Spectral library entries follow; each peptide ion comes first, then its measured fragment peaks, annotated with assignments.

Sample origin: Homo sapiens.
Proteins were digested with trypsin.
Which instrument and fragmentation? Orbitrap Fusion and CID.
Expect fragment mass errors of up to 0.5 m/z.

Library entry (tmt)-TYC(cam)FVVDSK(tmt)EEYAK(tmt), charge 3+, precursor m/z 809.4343
376.28, 9 <y1>; 610.33, 9 <y3>;
645.23, 6 <y12^3+>; 654.39, 6 <b3>;
657.16, 100 <y7^2+>; 686.39, 6;
714.61, 9 <y8^2+>; 739.35, 8 <y4>;
764.58, 7; 766.19, 5;
774.13, 62; 777.65, 8;
778.98, 9; 779.79, 5;
782.67, 11; 788.45, 60;
791.66, 13; 793.45, 9;
794.89, 17; 798.79, 6;
800.80, 23; 844.47, 8 <b10^2+>;
887.39, 13 <y11^2+>; 900.27, 9 <b5>;
909.34, 17 <b11^2+>; 932.59, 9;
967.11, 12 <y12^2+>; 990.91, 7 <b12^2+>;
1026.40, 6 <b13^2+>; 1048.56, 11 <y13^2+>;
1099.33, 19; 1114.20, 28;
1115.21, 22; 1116.35, 7;
1126.02, 10; 1126.97, 7;
1127.96, 9; 1134.98, 51;
1136.11, 46; 1137.13, 30
Match probability: 99%

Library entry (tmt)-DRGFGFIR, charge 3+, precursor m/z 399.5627
120.22, 12 <imm F>; 158.10, 6 <y1-17>;
175.15, 21 <y1>; 230.15, 5;
237.17, 18; 251.18, 19 <b2^2+>;
271.15, 9 <y2-17>; 279.88, 5 <b3^2+>;
288.17, 17 <y2>; 294.43, 5;
309.74, 12; 339.25, 5;
345.17, 24 <b1>; 362.82, 22;
376.29, 5; 379.95, 27;
381.80, 17 <b5^2+>; 384.93, 10;
385.77, 16; 388.14, 9;
390.78, 13; 393.62, 100 <prec-18^3+>;
427.02, 45 <y7^2+>; 435.30, 9 <y3>;
441.41, 21; 455.52, 76 <b6^2+>;
473.33, 12 <a2>; 484.59, 8;
492.33, 43 <y4>; 493.34, 9 <y4 13C>;
497.89, 62; 512.01, 80 <b7^2+>;
520.03, 18; 520.91, 50;
521.85, 41; 541.25, 27 <b3-17>;
590.32, 6; 639.67, 9;
696.27, 10 <y6>; 909.22, 5 <b6>
Match probability: 99%

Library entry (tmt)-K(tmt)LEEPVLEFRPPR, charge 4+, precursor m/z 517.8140
230.19, 19; 328.23, 7;
336.75, 63 <y5^2+>; 360.24, 14;
369.29, 11 <y3>; 370.91, 22;
376.30, 100; 377.32, 11;
381.65, 15; 415.47, 12 <b3^2+>;
447.26, 9; 475.47, 8;
479.88, 24 <b4^2+>; 481.22, 32;
482.26, 13; 483.16, 8;
484.11, 7; 486.11, 7;
494.51, 10; 496.18, 22;
500.25, 18; 501.78, 11;
503.92, 8; 507.13, 9;
508.90, 49; 511.57, 8;
528.35, 10 <b5^2+>; 556.44, 9;
567.25, 11; 577.93, 21 <b6^2+>;
578.66, 12; 579.55, 14;
588.39, 18; 637.64, 29;
638.49, 40; 684.60, 9;
698.59, 41; 699.37, 35;
791.49, 8; 811.25, 8
Match probability: 99%

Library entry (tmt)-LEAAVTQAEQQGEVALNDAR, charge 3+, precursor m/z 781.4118
475.36, 42 <y4>; 476.40, 11 <y4 13C>;
507.61, 29; 572.65, 11;
588.48, 49 <y5>; 589.64, 18 <y5 13C>;
614.41, 14 <b4>; 659.36, 66 <y6>;
660.42, 23 <y6 13C>; 700.33, 65 <b11^2+>;
713.47, 54 <b5>; 714.79, 24;
728.80, 57 <b12^2+>; 752.76, 42;
755.43, 46; 758.36, 25 <y7>;
759.37, 15 <y7 13C>; 760.60, 15;
770.15, 16; 793.24, 41 <b13^2+>;
814.34, 15 <b6>; 815.55, 12;
833.82, 13; 842.91, 87 <b14^2+>;
861.68, 59; 878.28, 100 <b15^2+>;
887.27, 11 <y8>; 897.24, 14;
898.42, 30; 904.27, 28;
934.92, 40 <b16^2+>; 942.26, 22;
943.20, 13; 944.23, 34 <y9>;
945.44, 25; 1003.30, 54;
1013.30, 19; 1084.79, 11 <b19^2+>;
1142.30, 23; 1143.39, 15
Match probability: 99%